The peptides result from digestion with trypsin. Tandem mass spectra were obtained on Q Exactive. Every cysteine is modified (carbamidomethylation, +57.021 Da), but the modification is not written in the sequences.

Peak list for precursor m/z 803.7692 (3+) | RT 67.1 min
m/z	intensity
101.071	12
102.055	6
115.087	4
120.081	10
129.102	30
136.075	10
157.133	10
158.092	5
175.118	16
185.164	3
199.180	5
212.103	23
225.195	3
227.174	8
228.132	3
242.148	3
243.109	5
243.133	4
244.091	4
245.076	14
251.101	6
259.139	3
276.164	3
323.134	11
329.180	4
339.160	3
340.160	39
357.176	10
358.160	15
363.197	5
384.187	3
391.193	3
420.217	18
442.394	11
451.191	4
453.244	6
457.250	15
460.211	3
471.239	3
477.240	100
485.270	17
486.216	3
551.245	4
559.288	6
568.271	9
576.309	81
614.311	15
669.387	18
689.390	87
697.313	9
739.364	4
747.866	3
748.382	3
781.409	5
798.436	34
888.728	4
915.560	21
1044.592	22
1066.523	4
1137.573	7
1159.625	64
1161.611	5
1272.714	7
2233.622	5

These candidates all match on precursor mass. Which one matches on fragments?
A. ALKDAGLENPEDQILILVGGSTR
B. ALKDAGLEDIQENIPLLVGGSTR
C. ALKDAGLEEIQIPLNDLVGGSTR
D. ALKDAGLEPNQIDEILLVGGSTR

(D)
Ion types: b and y; matched: 11 for A, 9 for B, 9 for C and 15 for D.

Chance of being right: 99%
Ions assigned: 175.118: y1 +R; 276.164: y2 +T; 363.197: y3 +S; 420.217: y4 +G; 477.240: y5 +G; 576.309: y6 +V; 689.390: y7 +L; 915.560: y9 +IL; 1044.592: y10 +E; 1159.625: y11 +D; 1272.714: y12 +I; 669.387: b7; 798.436: b8 +E; 1137.573: b11 +PNQ; 747.866: b14 2+ +IDE; 158.092: y1-NH3; 259.139: y2-NH3; 460.211: y5-NH3; 559.288: y6-NH3; 781.409: b8-NH3; 739.364: b14-NH3 2+; 157.133: a2; 199.180: int IL-CO; 212.103: int PN; 227.174: int IL; 242.148: int QI; 243.109: int NQ; 243.133: int LE; 244.091: int DAG; 245.076: int DE; 340.160: int PNQ; 357.176: int QID; 358.160: int IDE; 453.244: int PNQI; 471.239: int IDEI; 486.216: int QIDE; 568.271: int PNQID; 697.313: int PNQIDE; 101.071: Q immonium; 102.055: E immonium